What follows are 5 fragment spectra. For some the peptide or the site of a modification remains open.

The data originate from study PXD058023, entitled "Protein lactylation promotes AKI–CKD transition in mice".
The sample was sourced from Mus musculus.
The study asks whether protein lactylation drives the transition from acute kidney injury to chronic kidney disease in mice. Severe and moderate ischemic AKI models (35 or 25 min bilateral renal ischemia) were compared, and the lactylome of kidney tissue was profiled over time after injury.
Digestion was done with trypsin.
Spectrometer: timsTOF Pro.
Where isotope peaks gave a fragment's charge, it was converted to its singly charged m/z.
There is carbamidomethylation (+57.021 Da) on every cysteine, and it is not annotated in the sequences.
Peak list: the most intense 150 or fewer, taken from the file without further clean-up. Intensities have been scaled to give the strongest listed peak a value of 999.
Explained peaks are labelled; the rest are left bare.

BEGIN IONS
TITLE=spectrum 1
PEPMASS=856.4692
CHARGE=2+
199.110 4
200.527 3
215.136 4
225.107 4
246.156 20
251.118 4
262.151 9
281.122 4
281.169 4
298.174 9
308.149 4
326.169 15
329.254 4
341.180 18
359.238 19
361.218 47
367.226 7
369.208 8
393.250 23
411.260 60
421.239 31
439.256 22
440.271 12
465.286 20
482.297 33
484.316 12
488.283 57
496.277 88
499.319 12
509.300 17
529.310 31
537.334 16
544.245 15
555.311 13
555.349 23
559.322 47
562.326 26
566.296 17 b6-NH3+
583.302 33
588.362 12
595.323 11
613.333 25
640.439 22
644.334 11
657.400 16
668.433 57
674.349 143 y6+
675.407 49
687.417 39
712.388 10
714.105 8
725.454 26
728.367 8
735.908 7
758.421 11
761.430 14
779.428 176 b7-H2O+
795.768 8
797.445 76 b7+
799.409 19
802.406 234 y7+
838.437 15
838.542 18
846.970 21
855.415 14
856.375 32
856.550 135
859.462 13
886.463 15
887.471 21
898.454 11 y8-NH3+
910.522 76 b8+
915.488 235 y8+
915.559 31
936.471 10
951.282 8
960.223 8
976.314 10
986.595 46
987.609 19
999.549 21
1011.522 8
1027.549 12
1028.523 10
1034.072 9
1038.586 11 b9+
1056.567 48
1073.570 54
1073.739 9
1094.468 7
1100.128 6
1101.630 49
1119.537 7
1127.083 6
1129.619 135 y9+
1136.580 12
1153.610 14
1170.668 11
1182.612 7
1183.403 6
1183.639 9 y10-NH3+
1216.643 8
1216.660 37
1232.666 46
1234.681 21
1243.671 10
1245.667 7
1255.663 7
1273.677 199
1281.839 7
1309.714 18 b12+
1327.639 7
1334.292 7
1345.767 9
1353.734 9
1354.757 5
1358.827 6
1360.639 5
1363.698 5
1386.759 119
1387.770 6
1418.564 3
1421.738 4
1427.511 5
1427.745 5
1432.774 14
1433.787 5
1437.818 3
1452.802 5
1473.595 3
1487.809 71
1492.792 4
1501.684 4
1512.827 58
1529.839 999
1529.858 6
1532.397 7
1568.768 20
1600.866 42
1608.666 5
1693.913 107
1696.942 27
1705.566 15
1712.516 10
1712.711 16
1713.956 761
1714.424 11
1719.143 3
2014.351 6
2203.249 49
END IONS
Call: IAQQAAK(+86.04)LQGVDLDR (40%)

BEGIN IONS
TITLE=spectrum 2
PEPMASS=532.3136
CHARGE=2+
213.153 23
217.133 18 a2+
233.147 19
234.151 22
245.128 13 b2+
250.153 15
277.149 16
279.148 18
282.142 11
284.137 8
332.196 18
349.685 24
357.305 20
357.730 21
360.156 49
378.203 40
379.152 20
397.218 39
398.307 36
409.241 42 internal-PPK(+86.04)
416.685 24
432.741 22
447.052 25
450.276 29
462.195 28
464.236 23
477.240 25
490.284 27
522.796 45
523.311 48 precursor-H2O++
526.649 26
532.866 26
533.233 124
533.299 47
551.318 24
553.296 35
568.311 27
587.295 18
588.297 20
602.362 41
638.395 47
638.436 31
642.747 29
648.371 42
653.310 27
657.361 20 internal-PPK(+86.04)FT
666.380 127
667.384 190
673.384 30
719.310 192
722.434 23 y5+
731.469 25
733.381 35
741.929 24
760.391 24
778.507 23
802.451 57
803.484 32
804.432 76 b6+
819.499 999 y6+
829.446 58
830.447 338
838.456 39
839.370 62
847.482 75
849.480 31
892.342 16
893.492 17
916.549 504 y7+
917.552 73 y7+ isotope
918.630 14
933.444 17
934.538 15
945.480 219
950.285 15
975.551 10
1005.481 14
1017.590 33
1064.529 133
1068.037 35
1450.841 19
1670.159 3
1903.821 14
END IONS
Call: FPPK(+86.04)FTLK (60%) or FPPKFTLK(+86.04) (30%)
The doubt is over which residue is modified.
Organism: Mus musculus

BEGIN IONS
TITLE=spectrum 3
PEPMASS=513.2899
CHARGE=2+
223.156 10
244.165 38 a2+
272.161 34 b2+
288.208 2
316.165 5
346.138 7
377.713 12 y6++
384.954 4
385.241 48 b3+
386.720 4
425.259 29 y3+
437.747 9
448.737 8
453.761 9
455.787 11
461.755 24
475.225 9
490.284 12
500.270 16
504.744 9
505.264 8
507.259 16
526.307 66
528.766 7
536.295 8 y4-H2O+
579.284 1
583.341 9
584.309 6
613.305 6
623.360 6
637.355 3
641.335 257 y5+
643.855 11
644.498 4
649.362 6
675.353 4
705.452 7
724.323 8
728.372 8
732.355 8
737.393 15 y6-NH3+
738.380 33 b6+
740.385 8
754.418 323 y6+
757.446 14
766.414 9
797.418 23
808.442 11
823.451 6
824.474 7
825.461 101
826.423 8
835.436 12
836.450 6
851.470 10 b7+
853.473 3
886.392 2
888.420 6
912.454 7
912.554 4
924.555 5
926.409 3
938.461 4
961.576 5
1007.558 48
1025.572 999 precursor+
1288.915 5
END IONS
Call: GK(+86.04)LSEHLR (85%)
Formula: C44H76N14O14
Backbone bonds with an ion: 5 of 7
Organism: Mus musculus

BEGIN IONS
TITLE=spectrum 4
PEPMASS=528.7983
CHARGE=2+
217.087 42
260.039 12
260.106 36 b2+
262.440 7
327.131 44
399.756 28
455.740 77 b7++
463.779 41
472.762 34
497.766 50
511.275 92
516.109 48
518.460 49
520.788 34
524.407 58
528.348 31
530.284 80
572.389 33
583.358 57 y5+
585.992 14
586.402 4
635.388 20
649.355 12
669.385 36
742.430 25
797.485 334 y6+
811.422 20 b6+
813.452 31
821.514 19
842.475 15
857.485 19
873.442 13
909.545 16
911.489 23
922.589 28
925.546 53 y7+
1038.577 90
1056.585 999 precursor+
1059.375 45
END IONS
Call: MQK(+86.04)SIHVK (80%)

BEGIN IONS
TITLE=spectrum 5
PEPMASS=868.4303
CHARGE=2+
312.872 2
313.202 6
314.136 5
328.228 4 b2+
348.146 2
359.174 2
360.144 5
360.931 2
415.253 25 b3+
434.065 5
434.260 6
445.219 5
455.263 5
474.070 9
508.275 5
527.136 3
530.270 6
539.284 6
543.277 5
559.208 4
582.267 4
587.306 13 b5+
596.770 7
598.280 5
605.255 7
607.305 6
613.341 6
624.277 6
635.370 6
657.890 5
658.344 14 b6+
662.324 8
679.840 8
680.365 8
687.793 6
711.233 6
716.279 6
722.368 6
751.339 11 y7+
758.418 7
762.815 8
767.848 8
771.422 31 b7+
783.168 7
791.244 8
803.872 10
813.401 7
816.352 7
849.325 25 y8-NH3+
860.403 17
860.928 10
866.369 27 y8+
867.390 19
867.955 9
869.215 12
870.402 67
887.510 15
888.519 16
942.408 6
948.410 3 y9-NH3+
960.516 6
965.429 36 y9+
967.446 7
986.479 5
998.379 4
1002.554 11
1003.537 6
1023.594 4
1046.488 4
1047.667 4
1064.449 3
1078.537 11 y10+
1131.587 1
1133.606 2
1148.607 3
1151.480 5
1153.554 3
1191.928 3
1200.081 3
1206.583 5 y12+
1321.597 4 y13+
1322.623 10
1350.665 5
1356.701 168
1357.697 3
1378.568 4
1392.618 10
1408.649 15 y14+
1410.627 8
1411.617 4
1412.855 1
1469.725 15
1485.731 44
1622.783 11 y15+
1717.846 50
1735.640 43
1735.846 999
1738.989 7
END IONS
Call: LK(+86.04)SDGALVDCGTSAQK (40%)